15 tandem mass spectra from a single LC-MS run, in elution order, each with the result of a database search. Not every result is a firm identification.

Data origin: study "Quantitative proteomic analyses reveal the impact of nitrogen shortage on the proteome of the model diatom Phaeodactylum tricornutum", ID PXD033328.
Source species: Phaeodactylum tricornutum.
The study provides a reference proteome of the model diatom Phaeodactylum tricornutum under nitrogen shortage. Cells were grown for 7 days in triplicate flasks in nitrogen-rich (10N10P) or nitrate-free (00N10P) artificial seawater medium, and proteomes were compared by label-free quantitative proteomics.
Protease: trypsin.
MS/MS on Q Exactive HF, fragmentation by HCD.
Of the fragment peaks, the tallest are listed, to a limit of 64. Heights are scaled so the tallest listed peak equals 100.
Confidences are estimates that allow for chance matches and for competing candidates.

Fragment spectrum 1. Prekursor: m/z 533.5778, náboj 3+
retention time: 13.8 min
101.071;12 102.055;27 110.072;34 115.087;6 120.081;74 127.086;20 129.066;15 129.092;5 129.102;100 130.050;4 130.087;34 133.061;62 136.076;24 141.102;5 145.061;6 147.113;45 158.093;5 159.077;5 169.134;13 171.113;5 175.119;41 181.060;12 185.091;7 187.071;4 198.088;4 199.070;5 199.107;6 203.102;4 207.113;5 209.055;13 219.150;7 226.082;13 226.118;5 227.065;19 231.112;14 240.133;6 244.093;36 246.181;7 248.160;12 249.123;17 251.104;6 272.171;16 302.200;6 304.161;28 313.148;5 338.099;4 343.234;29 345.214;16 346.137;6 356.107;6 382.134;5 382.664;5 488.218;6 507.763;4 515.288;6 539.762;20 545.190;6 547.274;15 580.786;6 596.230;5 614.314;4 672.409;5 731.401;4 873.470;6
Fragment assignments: y1-18 (129.102) | immonium F (120.081) | y1 (147.113) | b2 (244.093) | y1-17 (130.087) | y3 (343.234) | immonium E (102.055) | y10(2+) (539.762) | b2-17 (227.065) | b2-18 (226.082) | immonium Q (101.071) | y2 (246.181) | b3-17 (356.107) | y6 (672.409) | y10-64(2+) (507.763)
Call: DQEFSGDM[Oxidation]NSKPVK isolated at M+1
Confidence in the match: 0.90
Protein match: Aminopeptidase N (PTTT1_LOCUS22163, A0A8J9S8T6); Protein positions: 29-42

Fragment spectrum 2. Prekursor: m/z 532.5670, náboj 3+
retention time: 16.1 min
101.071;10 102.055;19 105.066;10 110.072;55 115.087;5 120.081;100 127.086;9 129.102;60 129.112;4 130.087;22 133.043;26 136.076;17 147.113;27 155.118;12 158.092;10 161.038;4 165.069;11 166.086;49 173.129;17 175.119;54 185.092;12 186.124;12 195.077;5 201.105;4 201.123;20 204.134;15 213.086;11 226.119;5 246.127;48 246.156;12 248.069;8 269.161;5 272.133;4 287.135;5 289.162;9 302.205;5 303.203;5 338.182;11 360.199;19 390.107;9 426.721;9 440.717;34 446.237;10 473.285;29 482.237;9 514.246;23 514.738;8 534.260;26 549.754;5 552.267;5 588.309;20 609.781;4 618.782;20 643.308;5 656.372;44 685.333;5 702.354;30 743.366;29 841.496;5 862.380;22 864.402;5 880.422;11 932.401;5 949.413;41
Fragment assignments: b2-17(2+) (120.081) | immonium H (110.072) | y1 (166.086) | b7(2+) (440.717) | b6 (743.366) | immonium E (102.055) | b7 (880.422) | immonium Q (101.071) | b9(2+) (549.754) | a1 (129.112)
Call: RVQETEHM[Oxidation]ASDEF isolated at M+1
Confidence in the match: 0.40
Could also be: C[Carbamidomethyl]FRC[Carbamidomethyl]RHGSNTDGK isolated at M+1 (0.10)

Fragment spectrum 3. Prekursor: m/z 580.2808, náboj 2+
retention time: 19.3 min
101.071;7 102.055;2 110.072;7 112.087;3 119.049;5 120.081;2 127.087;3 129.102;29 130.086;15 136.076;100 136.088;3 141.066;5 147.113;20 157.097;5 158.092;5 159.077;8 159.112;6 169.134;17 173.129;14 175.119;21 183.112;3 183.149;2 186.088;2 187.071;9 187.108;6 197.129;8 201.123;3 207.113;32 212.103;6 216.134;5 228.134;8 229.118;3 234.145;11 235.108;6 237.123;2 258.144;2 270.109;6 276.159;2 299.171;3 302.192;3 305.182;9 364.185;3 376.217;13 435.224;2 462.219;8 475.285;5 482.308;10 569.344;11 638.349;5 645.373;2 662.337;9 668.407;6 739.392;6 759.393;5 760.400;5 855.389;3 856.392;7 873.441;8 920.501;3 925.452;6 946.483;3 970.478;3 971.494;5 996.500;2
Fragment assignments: immonium Y (136.076) | a2 (207.113) | y1-18 (129.102) | y1 (147.113) | y1-17 (130.086) | y4 (376.217) | y2 (234.145) | y3 (305.182) | int AN[Deamidated] (187.071) | int AS (159.077) | y9 (925.452) | y7 (739.392) | b2 (235.108) | int AS-18 (141.066) | y5 (475.285) | y6 (638.349) | y2-18 (216.134) | b8 (855.389) | int TYV (364.185) | y10 (996.500) | int ATYV (435.224)
Call: YAN[Deamidated]ATYVAASK
Confidence in the match: 0.90
Protein match: ATP synthase subunit O, mitochondrial (PTTT1_LOCUS46706, A0A8J9SHL9); Protein positions: 52-62

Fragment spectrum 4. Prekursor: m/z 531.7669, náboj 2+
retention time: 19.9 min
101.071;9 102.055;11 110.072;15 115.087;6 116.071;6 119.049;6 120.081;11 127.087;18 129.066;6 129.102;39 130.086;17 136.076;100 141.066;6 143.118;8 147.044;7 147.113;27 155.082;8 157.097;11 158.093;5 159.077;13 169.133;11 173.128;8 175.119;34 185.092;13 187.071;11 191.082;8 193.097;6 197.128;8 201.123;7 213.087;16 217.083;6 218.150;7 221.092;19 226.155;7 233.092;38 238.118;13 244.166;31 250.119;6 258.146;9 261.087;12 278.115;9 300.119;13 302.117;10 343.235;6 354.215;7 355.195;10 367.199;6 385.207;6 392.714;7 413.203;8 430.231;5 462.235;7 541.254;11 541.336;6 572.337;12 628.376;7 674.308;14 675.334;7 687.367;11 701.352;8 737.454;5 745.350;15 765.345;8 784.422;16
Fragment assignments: immonium Y (136.076) | y1-18 (129.102) | y2 (244.166) | y1 (147.113) | y1-17 (130.086) | y7 (784.422) | int PDS (300.119) | y5 (572.337) | b2-17 (261.087) | y6 (687.367) | y3-17 (355.195) | b2 (278.115) | immonium Q (101.071) | int PDSL (413.203) | y3-18 (354.215) | y7(2+) (392.714) | y2-18 (226.155) | a2 (250.119)
Call: YNPDSLQPK isolated at M+1
Confidence in the match: 0.99
Protein match: alpha-L-fucosidase (PTTT1_LOCUS23447, A0A8J9TM94); Protein positions: 295-303

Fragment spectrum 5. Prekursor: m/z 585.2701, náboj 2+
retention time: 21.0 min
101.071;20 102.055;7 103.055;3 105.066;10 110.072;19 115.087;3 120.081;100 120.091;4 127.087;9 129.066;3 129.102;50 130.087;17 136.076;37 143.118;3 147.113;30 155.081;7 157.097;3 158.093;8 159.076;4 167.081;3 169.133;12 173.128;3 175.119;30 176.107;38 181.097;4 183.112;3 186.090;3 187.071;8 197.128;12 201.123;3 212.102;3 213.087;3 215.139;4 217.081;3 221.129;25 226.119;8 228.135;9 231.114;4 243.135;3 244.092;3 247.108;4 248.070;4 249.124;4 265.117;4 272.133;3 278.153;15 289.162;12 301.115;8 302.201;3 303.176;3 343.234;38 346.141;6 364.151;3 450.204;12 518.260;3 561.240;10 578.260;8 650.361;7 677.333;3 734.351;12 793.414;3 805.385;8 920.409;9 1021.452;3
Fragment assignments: immonium F (120.081) | y1-18 (129.102) | y1 (147.113) | a2 (221.129) | immonium Q (101.071) | y1-17 (130.087) | y2 (278.153) | y7 (734.351) | y4 (450.204) | y5-17 (561.240) | int AGV (228.135) | y9 (920.409) | int QGD (301.115) | y5 (578.260) | y8 (805.385) | b3-18 (346.141) | b2-18 (231.114) | b2 (249.124) | y6 (677.333) | int DAG (244.092) | y10 (1021.452) | b3 (364.151)
Call: FTDAGVQGDMK isolated at M+1
Confidence in the match: 0.99
Protein match: Protein heat shock protein Hsp70 (HSP70A, B7FQ84); Protein positions: 79-89

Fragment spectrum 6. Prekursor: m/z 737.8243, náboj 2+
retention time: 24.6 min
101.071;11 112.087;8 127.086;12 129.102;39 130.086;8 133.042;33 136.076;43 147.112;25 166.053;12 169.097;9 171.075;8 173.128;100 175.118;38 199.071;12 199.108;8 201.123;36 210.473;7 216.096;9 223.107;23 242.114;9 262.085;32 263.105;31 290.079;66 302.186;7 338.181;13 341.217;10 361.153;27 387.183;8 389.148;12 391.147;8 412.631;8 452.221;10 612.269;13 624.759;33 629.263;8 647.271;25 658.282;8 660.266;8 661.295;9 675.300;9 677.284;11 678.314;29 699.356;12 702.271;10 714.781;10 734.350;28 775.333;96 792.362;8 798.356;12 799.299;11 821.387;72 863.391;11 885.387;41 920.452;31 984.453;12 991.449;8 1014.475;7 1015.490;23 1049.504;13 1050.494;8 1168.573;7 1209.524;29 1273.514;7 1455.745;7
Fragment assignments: a2 (173.128) | y8-64 (821.387) | y8 (885.387) | y1 (175.118) | b2 (201.123) | immonium C(cam) (133.042) | y9-64 (920.452) | y11-64 (1209.524) | b3 (361.153) | y10-64 (1049.504) | y7 (798.356) | y9 (984.453) | int VC[Carbamidomethyl]E (389.148) | b6-18 (658.282) | immonium R-17 (112.087)
Call: TVC[Carbamidomethyl]EVSGNFM[Oxidation]SAR isolated at M+1
Confidence in the match: 0.99
Protein match: Uncharacterized protein (PTTT1_LOCUS9829, A0A8J9S1Z0); Protein positions: 344-356

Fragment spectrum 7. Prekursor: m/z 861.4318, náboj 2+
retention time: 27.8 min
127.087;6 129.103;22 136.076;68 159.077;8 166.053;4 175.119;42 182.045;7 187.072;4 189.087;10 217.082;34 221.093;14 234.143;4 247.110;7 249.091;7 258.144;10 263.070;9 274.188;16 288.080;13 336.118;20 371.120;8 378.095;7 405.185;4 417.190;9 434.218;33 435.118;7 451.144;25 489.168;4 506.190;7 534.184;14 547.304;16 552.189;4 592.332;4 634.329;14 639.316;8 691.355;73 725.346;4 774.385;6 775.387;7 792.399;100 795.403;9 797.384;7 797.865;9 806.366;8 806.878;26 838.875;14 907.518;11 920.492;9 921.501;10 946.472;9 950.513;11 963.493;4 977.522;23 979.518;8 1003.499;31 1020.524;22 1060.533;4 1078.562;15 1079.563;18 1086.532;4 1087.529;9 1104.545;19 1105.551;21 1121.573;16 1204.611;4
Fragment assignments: nothing assigned
Call: no confident match

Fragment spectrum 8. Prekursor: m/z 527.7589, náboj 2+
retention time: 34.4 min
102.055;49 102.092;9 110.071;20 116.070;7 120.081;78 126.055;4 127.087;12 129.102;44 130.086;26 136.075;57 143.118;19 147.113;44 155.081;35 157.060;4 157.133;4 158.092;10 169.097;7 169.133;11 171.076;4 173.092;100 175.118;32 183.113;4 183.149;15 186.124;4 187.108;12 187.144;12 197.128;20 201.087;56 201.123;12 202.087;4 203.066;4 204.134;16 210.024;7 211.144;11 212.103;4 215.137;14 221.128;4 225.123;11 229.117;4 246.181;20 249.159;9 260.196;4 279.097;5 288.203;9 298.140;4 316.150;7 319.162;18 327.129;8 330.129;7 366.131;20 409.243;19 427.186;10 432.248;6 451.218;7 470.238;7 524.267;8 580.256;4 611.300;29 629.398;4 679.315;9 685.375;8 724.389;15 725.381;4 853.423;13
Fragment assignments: a2 (173.092) | immonium Y (136.075) | b2 (201.087) | immonium E (102.055) | y1-18 (129.102) | y1 (147.113) | y5 (611.300) | y1-17 (130.086) | y2 (246.181) | int SDY (366.131) | y3 (409.243) | y6 (724.389) | y7 (853.423) | y4 (524.267) | int LSD (316.150) | b3 (330.129) | b2 M+1 (202.087) | int LSD-18 (298.140)
Call: AEELSDYVK isolated at M+1
Confidence in the match: 0.99
Protein match: vesicle-fusing ATPase (PHATRDRAFT_30898, B7GCY6); Protein positions: 66-74

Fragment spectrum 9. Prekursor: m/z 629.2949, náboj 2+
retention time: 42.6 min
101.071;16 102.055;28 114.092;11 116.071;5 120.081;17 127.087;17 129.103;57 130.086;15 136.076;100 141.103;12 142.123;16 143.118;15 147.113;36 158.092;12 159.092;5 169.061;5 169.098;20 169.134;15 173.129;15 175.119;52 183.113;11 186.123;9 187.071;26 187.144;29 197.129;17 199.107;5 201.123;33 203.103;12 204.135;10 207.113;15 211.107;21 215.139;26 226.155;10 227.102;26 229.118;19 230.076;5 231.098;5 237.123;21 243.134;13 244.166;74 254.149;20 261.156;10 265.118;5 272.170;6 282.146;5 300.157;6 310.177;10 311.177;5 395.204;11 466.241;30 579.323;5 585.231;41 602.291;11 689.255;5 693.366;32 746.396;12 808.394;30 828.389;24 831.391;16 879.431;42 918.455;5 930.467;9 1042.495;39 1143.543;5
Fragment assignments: y2 (244.166) | y1-18 (129.103) | y1 (147.113) | a1 (102.055) | b2 (187.071) | y7 (828.389) | y1-17 (130.086) | y5 (602.291) | y2-18 (226.155) | b3 (300.157) | immonium W (159.092) | b3-18 (282.146) | b2-18 (169.061)
Call: EGIEPEWGDPK isolated at M+1
Confidence in the match: 0.99
Protein match: Eukaryotic translation initiation factor 4E (PHATRDRAFT_44459, B7FU68); Protein positions: 87-97

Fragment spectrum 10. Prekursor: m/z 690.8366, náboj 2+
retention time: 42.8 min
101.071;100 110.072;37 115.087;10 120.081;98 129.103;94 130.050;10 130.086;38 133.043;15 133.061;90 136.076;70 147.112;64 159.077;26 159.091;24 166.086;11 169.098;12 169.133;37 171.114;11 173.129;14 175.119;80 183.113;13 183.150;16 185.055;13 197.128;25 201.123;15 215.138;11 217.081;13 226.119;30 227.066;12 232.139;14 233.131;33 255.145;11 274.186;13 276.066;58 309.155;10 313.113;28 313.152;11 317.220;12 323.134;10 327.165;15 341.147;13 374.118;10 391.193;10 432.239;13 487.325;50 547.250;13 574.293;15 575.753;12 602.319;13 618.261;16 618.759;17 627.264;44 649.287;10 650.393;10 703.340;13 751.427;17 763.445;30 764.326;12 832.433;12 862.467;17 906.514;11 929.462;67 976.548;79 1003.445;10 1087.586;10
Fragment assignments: immonium Q (101.071) | y1-18 (129.103) | y9 (976.548) | immonium Y (136.076) | y1 (147.112) | b2 (276.066) | y5 (487.325) | y1-17 (130.086) | y8-17 (862.467) | y7 (751.427) | int PQT (327.165) | immonium C(cam) (133.043) | int PQTYG (547.250) | y3 (317.220) | int PQT-18 (309.155) | y6 (650.393) | y10-17 (1087.586)
Call: DC[Carbamidomethyl]QPQTYGLGLK isolated at M+1
Confidence in the match: 0.99
Protein match: Electron transfer flavoprotein-ubiquinone oxidoreductase (PHATRDRAFT_42245, B7G8C3); Protein positions: 214-225

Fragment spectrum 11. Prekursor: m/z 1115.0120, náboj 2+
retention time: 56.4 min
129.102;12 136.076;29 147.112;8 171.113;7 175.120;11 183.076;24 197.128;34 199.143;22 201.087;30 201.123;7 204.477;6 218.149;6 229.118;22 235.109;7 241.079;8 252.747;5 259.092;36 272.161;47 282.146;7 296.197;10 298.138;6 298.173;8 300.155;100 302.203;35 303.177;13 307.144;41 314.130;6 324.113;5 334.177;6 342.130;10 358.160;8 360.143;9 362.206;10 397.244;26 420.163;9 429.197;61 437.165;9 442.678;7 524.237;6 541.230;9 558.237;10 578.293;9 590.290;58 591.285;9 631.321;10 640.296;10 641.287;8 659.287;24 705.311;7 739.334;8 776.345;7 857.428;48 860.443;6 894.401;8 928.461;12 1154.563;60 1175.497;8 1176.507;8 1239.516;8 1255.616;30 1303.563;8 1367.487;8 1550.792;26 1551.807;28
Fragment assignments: y5 (590.290) | immonium Y (136.076) | b2 (199.143) | y2 (303.177) | y1 (175.120) | b3 (362.206) | y11-64 M+1 (1176.507) | y11-64 (1175.497) | y7 (776.345) | y6 (705.311)
Call: VVYASDLLQDSM[Oxidation]NADGTEQR isolated at M+1
Confidence in the match: 0.70

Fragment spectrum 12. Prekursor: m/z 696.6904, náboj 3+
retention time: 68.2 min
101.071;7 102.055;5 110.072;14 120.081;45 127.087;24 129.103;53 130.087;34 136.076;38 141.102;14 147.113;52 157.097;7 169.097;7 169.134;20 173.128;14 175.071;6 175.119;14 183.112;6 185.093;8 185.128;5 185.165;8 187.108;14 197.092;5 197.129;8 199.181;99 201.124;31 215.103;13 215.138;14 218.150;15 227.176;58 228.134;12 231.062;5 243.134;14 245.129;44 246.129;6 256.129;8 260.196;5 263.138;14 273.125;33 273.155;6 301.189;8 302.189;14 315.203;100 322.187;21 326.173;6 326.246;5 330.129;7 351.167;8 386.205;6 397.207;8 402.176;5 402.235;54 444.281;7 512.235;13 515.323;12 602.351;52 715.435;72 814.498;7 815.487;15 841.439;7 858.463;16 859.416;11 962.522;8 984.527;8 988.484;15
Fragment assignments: y3 (315.203) | a2 (199.181) | y7 (715.435) | b2 (227.176) | y4 (402.235) | y1-18 (129.103) | y6 (602.351) | y1 (147.113) | y1-17 (130.087) | y2-17 (201.124) | y2 (218.150) | int SV (187.108) | int PA-28 (141.102) | int VD (215.103) | y5 (515.323) | int SPA (256.129) | int SP (185.093) | int VDD (330.129) | int SP-28 (157.097) | y8 (814.498) | int PA (169.097) | b3 (326.246) | int DD (231.062)
Call: LIVDDATNDDNSVISLSPAK isolated at M+1
Confidence in the match: 0.98
Protein match: Cell division cycle protein 48 (hCdc48, B5Y3R0); Protein positions: 24-43

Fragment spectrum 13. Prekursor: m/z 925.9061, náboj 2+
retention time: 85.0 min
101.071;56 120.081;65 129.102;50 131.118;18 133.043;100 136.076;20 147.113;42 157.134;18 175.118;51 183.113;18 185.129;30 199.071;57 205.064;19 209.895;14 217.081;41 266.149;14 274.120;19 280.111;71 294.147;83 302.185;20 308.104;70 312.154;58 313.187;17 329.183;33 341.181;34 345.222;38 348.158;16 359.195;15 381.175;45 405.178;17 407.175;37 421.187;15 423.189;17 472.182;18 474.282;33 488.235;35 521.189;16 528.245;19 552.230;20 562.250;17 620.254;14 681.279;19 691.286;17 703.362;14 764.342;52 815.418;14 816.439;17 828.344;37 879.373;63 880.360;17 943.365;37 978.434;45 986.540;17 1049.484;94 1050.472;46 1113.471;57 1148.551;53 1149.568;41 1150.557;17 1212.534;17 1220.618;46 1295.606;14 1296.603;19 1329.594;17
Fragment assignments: immonium C(cam) (133.043) | y2 (294.147) | immonium F (120.081) | y7-64 (879.373) | b3-18 (312.154) | b2-18 (199.071) | y9 (1113.471) | y6-64 (764.342) | y1-18 (129.102) | y8-64 (978.434) | y1 (147.113) | b2 (217.081) | int C[Carbamidomethyl]FV (407.175) | y6 (828.344) | y7 (943.365) | y4-64 (488.235) | y4 (552.230) | y11-64 M+1 (1296.603) | y5 (681.279) | y7(2+) (472.182) | y3-18 (405.178) | y3 (423.189) | y10 (1212.534) | int DFEE (521.189) | int LC[Carbamidomethyl]F (421.187) | y11-64 (1295.606)
Call: ESLC[Carbamidomethyl]FVAVDFEEEM[Oxidation]K isolated at M+2
Confidence in the match: 0.99

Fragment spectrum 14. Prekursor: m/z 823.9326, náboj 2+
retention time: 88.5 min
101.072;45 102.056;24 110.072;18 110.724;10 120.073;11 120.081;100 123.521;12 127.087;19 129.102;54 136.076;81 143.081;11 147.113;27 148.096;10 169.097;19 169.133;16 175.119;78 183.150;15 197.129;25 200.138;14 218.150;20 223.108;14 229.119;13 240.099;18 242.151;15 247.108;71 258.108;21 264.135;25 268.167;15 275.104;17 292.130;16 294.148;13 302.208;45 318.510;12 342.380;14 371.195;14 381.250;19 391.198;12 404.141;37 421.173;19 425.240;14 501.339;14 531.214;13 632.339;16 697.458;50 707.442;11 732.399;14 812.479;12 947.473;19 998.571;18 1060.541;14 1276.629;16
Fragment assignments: immonium Y (136.076) | y1-18 (129.102) | y7 (697.458) | a1 (101.072) | b3-17 (404.141) | y1 (147.113) | a2 (264.135) | immonium E (102.056) | y2 (218.150) | b3 (421.173) | int PVLA (381.250) | y9 (998.571) | b2-17 (275.104) | b2 (292.130) | int AVA (242.151) | y5 (501.339) | int DPVL (425.240) | y2-18 (200.138)
Call: QYEQVWDPVLAVAK isolated at M+1
Confidence in the match: 0.99
Protein match: PHD-type domain-containing protein (PHATRDRAFT_43759, B7FTD3); Protein positions: 216-229

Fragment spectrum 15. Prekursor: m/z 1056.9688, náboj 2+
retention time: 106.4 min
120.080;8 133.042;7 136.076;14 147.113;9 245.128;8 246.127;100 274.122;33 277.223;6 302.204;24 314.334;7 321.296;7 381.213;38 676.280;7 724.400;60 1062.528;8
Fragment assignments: a2 (246.127) | y6 (724.400) | y3 (381.213) | b2 (274.122) | immonium Y (136.076) | y1 (147.113) | immonium F (120.080) | int PF (245.128) | a1 (133.042)
Call: C[Carbamidomethyl]IYDDQC[Carbamidomethyl]VFADPFVSFK isolated at M+2
Confidence in the match: 0.90
Protein match: Uncharacterized protein (PTTT1_LOCUS1500, A0A8J9X0P3); Protein positions: 121-137